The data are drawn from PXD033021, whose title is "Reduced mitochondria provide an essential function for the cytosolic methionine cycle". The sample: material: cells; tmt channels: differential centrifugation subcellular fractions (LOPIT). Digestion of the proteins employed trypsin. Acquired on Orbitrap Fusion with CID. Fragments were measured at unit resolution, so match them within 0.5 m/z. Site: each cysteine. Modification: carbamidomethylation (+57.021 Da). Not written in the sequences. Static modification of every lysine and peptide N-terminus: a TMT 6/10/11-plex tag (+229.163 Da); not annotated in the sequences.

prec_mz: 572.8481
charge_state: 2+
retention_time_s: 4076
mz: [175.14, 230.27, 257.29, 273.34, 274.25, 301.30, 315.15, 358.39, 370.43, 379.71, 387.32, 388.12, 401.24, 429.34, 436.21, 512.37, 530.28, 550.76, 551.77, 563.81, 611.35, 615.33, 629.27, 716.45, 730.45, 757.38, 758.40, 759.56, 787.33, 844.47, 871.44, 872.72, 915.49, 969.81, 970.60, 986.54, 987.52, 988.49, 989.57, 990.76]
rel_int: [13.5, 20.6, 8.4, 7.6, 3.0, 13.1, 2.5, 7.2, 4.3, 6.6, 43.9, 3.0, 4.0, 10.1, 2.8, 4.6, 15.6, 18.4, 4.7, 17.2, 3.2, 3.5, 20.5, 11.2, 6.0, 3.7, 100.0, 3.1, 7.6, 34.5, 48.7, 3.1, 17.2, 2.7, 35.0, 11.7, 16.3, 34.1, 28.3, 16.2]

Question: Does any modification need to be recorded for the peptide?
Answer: No, there is none to report.

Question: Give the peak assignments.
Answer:
175.14  y1 +R
387.32  y3 +IV
615.33  y5 +VE
716.45  y6 +T
787.33  y7 +A
844.47  y8 +G
301.30  b1 +A
358.39  b2 +G
429.34  b3 +A
530.28  b4 +T
629.27  b5 +V
758.40  b6 +E
871.44  b7 +I
970.60  b8 +V
257.29  y2-NH3
512.37  b4-H2O
611.35  b5-H2O
273.34  a1
401.24  a3
730.45  a6
563.81  prec-H2O²⁺
388.12  y3 isotope
759.56  b6 isotope

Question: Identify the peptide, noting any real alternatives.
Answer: AGATVEIVR
Chance of being right: 99%
Alternative assignments: none

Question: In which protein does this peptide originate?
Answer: NADPH-dependent oxidoreductase (PAPYR_896, A0ABQ8UXJ1), residues 31 to 39.

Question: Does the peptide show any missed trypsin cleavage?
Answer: Count: 0.

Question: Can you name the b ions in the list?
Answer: b1, b2, b3, b4, b5, b6, b7 and b8.